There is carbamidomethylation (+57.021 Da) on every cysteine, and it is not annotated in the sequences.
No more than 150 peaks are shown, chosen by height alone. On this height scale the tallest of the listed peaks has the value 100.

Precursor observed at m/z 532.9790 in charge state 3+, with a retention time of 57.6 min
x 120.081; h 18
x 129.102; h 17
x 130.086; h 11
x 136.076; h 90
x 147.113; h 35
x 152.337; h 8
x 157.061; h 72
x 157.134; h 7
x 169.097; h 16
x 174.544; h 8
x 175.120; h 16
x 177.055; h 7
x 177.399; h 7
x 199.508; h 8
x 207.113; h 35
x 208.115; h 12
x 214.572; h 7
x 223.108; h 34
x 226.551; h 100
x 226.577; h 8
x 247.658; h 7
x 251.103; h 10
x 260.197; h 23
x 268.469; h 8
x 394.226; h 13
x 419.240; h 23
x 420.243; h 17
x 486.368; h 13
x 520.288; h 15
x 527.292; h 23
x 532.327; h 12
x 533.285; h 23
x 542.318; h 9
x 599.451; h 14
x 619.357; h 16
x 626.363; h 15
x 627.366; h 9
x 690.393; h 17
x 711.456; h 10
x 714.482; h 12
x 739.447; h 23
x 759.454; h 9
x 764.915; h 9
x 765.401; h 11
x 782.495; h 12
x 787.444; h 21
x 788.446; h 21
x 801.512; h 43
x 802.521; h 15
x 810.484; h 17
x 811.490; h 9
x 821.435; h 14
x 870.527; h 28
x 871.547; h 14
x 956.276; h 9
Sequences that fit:
1. RLQEVIAPAVFTPR (confidence 0.98)
Modified residues: none
Chemical formula: C73H121N21O19
Calculated monoisotopic mass: 1595.9148 Da
Precursor mass error: +0.3 ppm
Backbone bonds with an ion: 8 of 13
Precursor neutral mass: 1595.915 Da
Identified fragments:
175.120	y1
520.288	y4
619.357	y5
690.393	y6
787.444	y7
394.226	y7 2+
527.292	b4
626.363	b5
739.447	b6
810.484	b7
711.456	a6
120.081	imm(F)
627.366	b5 M+1
788.446	y7 M+1
811.490	b7 M+1

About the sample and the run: The sample originates from Fomitopsis pinicola. Protease used: trypsin. These spectra were measured on Orbitrap Exploris 480.